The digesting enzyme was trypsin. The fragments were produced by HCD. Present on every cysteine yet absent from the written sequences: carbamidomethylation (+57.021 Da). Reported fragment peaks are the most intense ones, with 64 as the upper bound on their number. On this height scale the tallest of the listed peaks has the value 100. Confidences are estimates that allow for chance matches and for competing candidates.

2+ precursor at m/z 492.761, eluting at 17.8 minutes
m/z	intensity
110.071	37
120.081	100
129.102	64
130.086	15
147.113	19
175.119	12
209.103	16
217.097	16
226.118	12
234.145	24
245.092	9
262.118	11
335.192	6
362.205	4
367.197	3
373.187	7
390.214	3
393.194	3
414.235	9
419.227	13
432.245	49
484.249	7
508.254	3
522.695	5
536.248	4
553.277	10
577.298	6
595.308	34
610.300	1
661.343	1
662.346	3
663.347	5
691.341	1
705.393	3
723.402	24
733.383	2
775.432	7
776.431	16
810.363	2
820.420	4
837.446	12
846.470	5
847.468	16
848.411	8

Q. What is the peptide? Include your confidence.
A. FNKYPTSK
Confidence in the match: 0.99

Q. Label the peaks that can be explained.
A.
immonium F 120.081
y1-H2O 129.102
y1-NH3 130.086
y1 147.113
y2 234.145
b2-NH3 245.092
b2 262.118
y3 335.192
y6^2+ 362.205
b3-NH3 373.187
b3 390.214
y4-H2O 414.235
y7^2+ 419.227
y4 432.245
precursor-NH3^2+ 484.249
b4-NH3 536.248
b4 553.277
y5-H2O 577.298
y5 595.308
y6-H2O 705.393
y6 723.402
y7-NH3 820.420
y7 837.446